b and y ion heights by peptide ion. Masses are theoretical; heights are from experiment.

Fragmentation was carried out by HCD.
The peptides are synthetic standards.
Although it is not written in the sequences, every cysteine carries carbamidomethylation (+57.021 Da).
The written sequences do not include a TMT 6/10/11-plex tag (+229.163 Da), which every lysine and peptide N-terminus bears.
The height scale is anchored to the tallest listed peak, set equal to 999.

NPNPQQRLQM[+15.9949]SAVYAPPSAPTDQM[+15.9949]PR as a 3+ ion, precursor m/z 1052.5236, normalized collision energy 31
344.213 423 b1
547.266 307 y4
555.309 115 b3
558.261 38 y10^2+
606.788 653 y11^2+
805.917 192 b12^2+
855.451 307 b13^2+
860.393 115 y7
936.983 384 b14^2+
972.502 999 b15^2+
1021.028 115 b16^2+
1115.515 154 y10
1148.589 461 b19^2+
1212.568 577 y11
1283.605 77 y12
1305.153 77 b22^2+
1406.679 77 y25^2+
1446.668 77 y13
1943.996 38 b15

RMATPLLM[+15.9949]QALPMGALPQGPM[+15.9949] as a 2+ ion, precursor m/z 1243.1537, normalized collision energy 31
166.053 30 y1
263.106 240 y2
320.127 400 y3
386.271 30 b1
448.186 20 y4
545.239 999 y5
588.349 30 b3
658.323 90 y6
679.878 40 b10^2+
689.397 100 b4
736.420 80 b11^2+
878.977 30 b14^2+
899.533 20 b6
914.496 120 b15^2+
971.038 130 b16^2+
1012.617 50 b7
1014.475 120 y10
1083.594 50 b18^2+
1112.104 50 b19^2+
1159.653 20 b8
1358.749 20 b10
1471.833 90 b11
1941.068 20 b16

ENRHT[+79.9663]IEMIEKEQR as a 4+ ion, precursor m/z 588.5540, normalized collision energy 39
175.119 759 y1
303.178 999 y2
315.182 500 b3^2+
359.213 200 b1
383.712 180 b4^2+
395.243 340 y4^2+
432.220 50 y3
459.764 190 y5^2+
473.256 190 b2
516.306 90 y6^2+
581.826 410 y7^2+
595.282 90 b7^2+
629.357 190 b3
646.348 440 y8^2+
702.890 490 y9^2+

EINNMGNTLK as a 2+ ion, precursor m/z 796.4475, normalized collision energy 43
359.213 999 b1
376.276 500 y1
472.297 230 b2
489.360 170 y2
586.340 250 b3
590.407 110 y3
700.383 280 b4
704.450 50 y4
761.472 140 y5
831.423 90 b5
888.445 70 b6
892.512 50 y6
1002.488 80 b7
1006.555 30 y7
1103.535 50 b8
1120.598 40 y8
1216.619 20 b9
1233.682 20 y9

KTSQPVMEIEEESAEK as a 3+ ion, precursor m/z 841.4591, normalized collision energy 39
294.218 20 b1^2+
344.742 30 b2^2+
376.276 350 y1
388.258 140 b3^2+
452.287 999 b4^2+
500.813 250 b5^2+
505.318 210 y2
550.347 899 b6^2+
576.355 180 y3
587.428 80 b1
615.868 430 b7^2+
663.387 320 y4
680.389 699 b8^2+
688.476 30 b2
736.931 90 b9^2+
775.508 70 b3
792.430 150 y5
801.452 90 b10^2+
865.974 30 b11^2+
903.566 210 b4
921.473 150 y6
930.495 10 b12^2+
1050.515 140 y7
1099.688 50 b6
1163.599 60 y8
1230.728 10 b7
1292.642 30 y9
1359.771 30 b8
1423.682 30 y10
1619.804 10 y12

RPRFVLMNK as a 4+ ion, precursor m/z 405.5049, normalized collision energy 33
193.639 20 b1^2+
213.813 30 b3^3+
262.836 260 b4^3+
295.859 450 b5^3+
320.216 60 b3^2+
333.554 320 b6^3+
376.276 859 y1
377.234 100 b7^3+
393.750 240 b4^2+
415.248 50 b8^3+
443.285 649 b5^2+
490.319 999 y2
499.827 779 b6^2+
565.347 180 b7^2+
621.359 220 y3
622.368 50 b8^2+

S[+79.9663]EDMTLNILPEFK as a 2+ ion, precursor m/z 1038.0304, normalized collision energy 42
376.276 370 y1
397.169 100 b1
523.344 330 y2
641.238 130 b3
652.387 80 y3
749.440 999 y4
772.279 60 b4
862.524 190 y5
1089.651 40 y7
1100.453 40 b7

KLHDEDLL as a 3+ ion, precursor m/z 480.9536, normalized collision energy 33
132.102 80 y1
245.186 20 y2
294.218 10 b1^2+
350.760 20 b2^2+
419.289 70 b3^2+
476.803 130 b4^2+
541.324 60 b5^2+
598.837 999 b6^2+
655.379 90 b7^2+

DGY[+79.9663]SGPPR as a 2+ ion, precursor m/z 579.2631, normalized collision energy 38
175.119 709 y1
272.172 300 y2
345.197 500 b1
369.224 470 y3
402.219 100 b2
426.246 140 y4
732.280 140 b4
789.302 999 b5
813.329 529 y7
886.355 190 b6